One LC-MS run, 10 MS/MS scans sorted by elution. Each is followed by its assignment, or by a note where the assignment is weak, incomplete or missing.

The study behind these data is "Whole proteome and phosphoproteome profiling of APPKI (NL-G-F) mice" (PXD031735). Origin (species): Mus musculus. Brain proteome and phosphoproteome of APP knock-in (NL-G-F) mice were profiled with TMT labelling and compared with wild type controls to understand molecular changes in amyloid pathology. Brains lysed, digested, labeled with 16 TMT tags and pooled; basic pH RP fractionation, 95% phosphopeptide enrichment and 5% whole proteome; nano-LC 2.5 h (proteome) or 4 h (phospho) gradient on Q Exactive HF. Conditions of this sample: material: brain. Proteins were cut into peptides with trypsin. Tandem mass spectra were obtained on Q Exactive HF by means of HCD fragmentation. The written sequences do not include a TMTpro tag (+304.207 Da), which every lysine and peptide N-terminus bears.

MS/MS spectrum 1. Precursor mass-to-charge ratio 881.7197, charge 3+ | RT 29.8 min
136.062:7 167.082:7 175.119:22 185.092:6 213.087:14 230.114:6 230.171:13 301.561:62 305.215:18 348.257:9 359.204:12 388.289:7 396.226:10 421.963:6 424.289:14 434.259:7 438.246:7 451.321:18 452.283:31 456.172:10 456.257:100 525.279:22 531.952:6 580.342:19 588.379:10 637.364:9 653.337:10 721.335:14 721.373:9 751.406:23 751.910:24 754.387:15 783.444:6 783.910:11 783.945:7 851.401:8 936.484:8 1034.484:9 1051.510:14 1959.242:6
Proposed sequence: FQGNANDPDQNGNNTQS[Phospho]PPSR isolated at M+1
Estimated probability: 0.85
Could also be: another sequence or form - 0.15
Annotation: y1 at 175.119; y3 at 359.204; y4 at 456.257; b1 at 452.283; b2 at 580.342; b3 at 637.364; b4 at 751.406; b6 at 936.484; b7 at 1051.510; y4-H2O at 438.246; y5-H3PO4 at 525.279; y6-H3PO4 at 653.337; y7-H3PO4 at 754.387; b7-NH3 at 1034.484; a1 at 424.289; int. PS-H2O at 167.082; int. PS at 185.092; int. DP at 213.087; int. TQ at 230.114; int. DPDQ at 456.172; intact tag at 305.215

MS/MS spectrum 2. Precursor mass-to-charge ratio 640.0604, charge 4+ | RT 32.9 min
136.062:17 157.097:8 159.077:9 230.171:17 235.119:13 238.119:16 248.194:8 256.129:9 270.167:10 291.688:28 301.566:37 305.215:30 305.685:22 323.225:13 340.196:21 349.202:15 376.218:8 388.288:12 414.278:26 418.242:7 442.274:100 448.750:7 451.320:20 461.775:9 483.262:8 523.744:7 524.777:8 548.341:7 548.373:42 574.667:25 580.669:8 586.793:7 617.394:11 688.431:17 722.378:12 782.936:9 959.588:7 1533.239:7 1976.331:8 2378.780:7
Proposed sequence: HPASAQS[Phospho]TPSSTPHAS[Phospho]PK isolated at M+1
Estimated probability: 0.55
Could also be: HPASAQSTPSST[Phospho]PHAS[Phospho]PK isolated at M+1 - 0.15; HPASAQST[Phospho]PSSTPHAS[Phospho]PK isolated at M+1 - 0.10; HPAS[Phospho]AQSTPSSTPHAS[Phospho]PK isolated at M+1 - 0.05
The fragments leave the site open.
Annotation under the best match: y1 at 451.320; y2 at 548.373; b1 at 442.274; b2++ at 270.167; b3++ at 305.685; b4++ at 349.202; b6++ at 448.750; y3-H3PO4 at 617.394; y4-H3PO4 at 688.431; y6-H3PO4++ at 461.775; b4-H2O++ at 340.196; b7-H3PO4++ at 483.262; a1 at 414.278; int. AS at 159.077; int. PH at 235.119; int. PAS-H2O at 238.119; int. PAS at 256.129; intact tag at 305.215

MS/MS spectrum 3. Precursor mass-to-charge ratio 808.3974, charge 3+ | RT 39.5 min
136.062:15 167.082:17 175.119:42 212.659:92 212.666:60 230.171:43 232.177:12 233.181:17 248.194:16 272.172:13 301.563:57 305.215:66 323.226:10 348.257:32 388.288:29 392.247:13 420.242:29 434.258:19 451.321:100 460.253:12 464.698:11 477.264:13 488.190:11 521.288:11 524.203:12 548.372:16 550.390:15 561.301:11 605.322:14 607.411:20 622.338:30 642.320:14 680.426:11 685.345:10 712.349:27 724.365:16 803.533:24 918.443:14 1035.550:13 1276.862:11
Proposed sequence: STEPS[Phospho]HSRDAS[Phospho]PVGVK isolated at M+1
Estimated probability: 0.60
Could also be: STEPSHS[Phospho]RDAS[Phospho]PVGVK isolated at M+1 - 0.25; another sequence or form - 0.15
The fragments leave the site open.
Annotation under the best match: y1 at 451.321; y2 at 550.390; y3 at 607.411; y5 at 803.533; y7++ at 521.288; b1 at 392.247; b3 at 622.338; b9-H3PO4++ at 642.320; intact tag at 305.215

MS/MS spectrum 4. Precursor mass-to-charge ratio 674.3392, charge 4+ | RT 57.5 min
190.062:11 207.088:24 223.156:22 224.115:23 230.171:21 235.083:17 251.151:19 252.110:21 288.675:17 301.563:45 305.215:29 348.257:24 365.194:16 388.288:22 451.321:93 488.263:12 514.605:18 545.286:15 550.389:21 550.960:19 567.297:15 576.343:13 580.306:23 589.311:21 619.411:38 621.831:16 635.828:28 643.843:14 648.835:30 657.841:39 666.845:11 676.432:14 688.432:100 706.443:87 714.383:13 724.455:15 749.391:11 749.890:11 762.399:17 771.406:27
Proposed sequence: RDQTTS[Phospho]TTHINHISS[Phospho]VK isolated at M+1
Estimated probability: 0.25
Could also be: RDQTT[Phospho]STTHINHISS[Phospho]VK isolated at M+1 - 0.15; RDQT[Phospho]TSTTHINHISS[Phospho]VK isolated at M+1 - 0.10; another sequence or form - 0.50
The fragments leave the site open.
Annotation under the best match: y1 at 451.321; y2 at 550.389; b2 at 576.343; b2++ at 288.675; y3-H3PO4 at 619.411; y4-H3PO4 at 706.443; b6-H3PO4++ at 488.263; b8-H3PO4++ at 589.311; b9-H3PO4++ at 657.841; b10-H3PO4++ at 714.383; b11-H3PO4++ at 771.406; int. HIN at 365.194; intact tag at 305.215

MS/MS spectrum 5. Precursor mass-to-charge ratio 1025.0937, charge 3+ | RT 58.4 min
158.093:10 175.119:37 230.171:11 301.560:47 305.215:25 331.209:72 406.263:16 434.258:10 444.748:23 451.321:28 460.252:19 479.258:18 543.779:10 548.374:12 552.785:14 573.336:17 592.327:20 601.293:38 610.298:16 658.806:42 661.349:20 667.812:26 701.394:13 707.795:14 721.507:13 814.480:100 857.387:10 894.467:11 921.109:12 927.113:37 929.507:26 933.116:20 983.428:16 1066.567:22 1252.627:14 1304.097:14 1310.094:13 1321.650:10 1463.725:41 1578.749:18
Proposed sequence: TGES[Phospho]ARS[Phospho]EDDAAS[Phospho]GEHDIQIEGVR
Estimated probability: 0.98
Annotation: y1 at 175.119; y3 at 331.209; y4 at 460.252; y5 at 573.336; y6 at 701.394; y7 at 814.480; y8 at 929.507; y9 at 1066.567; y11 at 1252.627; b1 at 406.263; b3 at 592.327; y1-NH3 at 158.093; y12-H3PO4 at 1321.650; y14-H3PO4 at 1463.725; y15-H3PO4 at 1578.749; b4-H3PO4 at 661.349; b6-H3PO4++ at 444.748; b10-H3PO4++ at 707.795; intact tag at 305.215

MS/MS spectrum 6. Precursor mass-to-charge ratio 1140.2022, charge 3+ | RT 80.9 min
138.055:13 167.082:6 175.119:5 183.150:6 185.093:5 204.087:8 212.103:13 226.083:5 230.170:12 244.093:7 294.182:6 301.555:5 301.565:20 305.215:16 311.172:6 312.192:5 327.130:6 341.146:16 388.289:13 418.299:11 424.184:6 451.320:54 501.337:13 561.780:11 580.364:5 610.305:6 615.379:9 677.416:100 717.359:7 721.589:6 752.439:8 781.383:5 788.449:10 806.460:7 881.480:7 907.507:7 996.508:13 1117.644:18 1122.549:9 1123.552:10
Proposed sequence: IT[Phospho]NHEDGS[Phospho]PVNEPNETTPLTEPEK isolated at M+2
Estimated probability: 0.50
Could also be: IT[Phospho]NHEDGSPVNEPNETT[Phospho]PLTEPEK isolated at M+2 - 0.40; IT[Phospho]NHEDGSPVNEPNET[Phospho]TPLTEPEK isolated at M+2 - 0.10
The fragments leave the site open.
Annotation under the best match: y1 at 451.320; y2 at 580.364; y3 at 677.416; y4 at 806.460; y5 at 907.507; y7 at 1117.644; b1 at 418.299; y4-H2O at 788.449; b2-H3PO4 at 501.337; b3-H3PO4 at 615.379; b4-H3PO4 at 752.439; b5-H3PO4 at 881.480; b6-H3PO4 at 996.508; int. PN at 212.103; int. NE-H2O at 226.083; int. NE at 244.093; int. TPL-H2O at 294.182; int. PVN at 311.172; int. TPL at 312.192; int. NEP at 341.146; intact tag at 305.215

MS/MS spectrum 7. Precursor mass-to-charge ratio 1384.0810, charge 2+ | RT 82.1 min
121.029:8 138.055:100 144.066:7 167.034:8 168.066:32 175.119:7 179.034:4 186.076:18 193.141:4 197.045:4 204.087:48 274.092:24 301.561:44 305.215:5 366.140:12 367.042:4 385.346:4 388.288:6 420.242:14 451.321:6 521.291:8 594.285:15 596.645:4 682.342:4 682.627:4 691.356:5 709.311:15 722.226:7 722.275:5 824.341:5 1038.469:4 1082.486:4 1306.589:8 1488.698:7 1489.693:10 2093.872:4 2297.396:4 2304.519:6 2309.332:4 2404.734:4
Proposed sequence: DTTS[Phospho]FEDIS[Phospho]PQGISDDSSTGSR isolated at M+1
Estimated probability: 0.55
Could also be: DTT[Phospho]SFEDIS[Phospho]PQGISDDSSTGSR isolated at M+1 - 0.30; another sequence or form - 0.15
The fragments leave the site open.
Annotation under the best match: y1 at 175.119; y6 at 594.285; y7 at 709.311; y8 at 824.341; y13 at 1306.589; b1 at 420.242; b2 at 521.291; y15-H3PO4 at 1488.698; b4-H3PO4 at 691.356; intact tag at 305.215; y15-H3PO4 M+1 at 1489.693

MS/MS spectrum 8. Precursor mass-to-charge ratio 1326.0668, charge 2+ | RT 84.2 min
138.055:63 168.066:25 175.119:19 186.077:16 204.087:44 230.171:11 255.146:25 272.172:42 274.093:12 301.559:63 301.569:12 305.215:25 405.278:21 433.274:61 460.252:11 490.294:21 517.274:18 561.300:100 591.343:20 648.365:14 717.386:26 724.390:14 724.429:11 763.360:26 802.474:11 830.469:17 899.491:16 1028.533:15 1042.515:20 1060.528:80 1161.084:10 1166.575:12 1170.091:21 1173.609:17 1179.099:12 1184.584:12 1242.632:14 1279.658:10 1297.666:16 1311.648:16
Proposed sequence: QGTGS[Phospho]LSES[Phospho]S[Phospho]IPSISDTSTPR
Estimated probability: 0.45
Could also be: QGTGS[Phospho]LS[Phospho]ESS[Phospho]IPSISDTSTPR - 0.30; QGTGSLS[Phospho]ES[Phospho]S[Phospho]IPSISDTSTPR - 0.20
The fragments leave the site open.
Annotation under the best match: y1 at 175.119; y2 at 272.172; y4 at 460.252; y5 at 561.300; y7 at 763.360; y10 at 1060.528; y11 at 1173.609; b1 at 433.274; b2 at 490.294; b3 at 591.343; b4 at 648.365; y2-NH3 at 255.146; y10-H2O at 1042.515; y12-H3PO4 at 1242.632; b5-H3PO4 at 717.386; b6-H3PO4 at 830.469; a1 at 405.278; intact tag at 305.215

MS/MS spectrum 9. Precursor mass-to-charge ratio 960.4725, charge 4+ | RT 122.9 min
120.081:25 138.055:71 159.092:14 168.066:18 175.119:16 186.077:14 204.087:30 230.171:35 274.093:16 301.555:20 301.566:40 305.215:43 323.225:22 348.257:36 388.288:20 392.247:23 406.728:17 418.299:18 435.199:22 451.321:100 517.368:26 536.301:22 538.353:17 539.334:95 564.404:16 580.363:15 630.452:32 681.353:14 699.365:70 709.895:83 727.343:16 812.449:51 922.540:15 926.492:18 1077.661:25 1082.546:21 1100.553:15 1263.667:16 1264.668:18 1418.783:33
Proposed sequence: SGSYLNSSINS[Phospho]AWSEHSLDPEDIRDELK isolated at M+1
Estimated probability: 0.30
Could also be: SGSYLNSSINSAWS[Phospho]EHSLDPEDIRDELK isolated at M+1 - 0.25; SGSYLNSSINSAWSEHS[Phospho]LDPEDIRDELK isolated at M+1 - 0.25; another sequence or form - 0.20
The fragments leave the site open.
Annotation under the best match: y1 at 451.321; y2 at 564.404; y6 at 1077.661; y6++ at 539.334; y9 at 1418.783; y9++ at 709.895; b1 at 392.247; b3 at 536.301; b4 at 699.365; b5 at 812.449; b6 at 926.492; b8 at 1100.553; b4-H2O at 681.353; b8-H2O at 1082.546; imm(W) at 159.092; intact tag at 305.215

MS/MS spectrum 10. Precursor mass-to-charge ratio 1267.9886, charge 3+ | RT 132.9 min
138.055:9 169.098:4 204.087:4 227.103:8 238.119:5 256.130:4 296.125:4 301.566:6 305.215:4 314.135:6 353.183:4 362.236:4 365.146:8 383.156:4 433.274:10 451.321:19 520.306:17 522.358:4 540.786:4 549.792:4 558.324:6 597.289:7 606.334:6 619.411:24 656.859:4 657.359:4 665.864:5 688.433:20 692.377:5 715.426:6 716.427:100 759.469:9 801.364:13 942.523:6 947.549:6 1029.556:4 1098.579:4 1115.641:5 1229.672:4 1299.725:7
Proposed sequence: GASPVPESSLTADLLSVDAFAAPSPASTAS[Phospho]PAK isolated at M+1
Estimated probability: 0.90
Annotation: y1 at 451.321; y2 at 522.358; y3 at 619.411; b1 at 362.236; b2 at 433.274; b3 at 520.306; b5 at 716.427; b7 at 942.523; b8 at 1029.556; b10 at 1229.672; y4-H3PO4 at 688.433; y5-H3PO4 at 759.469; y7-H3PO4 at 947.549; y9-H3PO4 at 1115.641; y9-H3PO4++ at 558.324; y11-H3PO4 at 1299.725; b9-H2O at 1098.579; int. AP at 169.098; int. PE at 227.103; int. ASP-H2O at 238.119; int. ASP at 256.130; int. PES-H2O at 296.125; int. PES at 314.135; int. APSP at 353.183; int. PVPESS at 597.289; intact tag at 305.215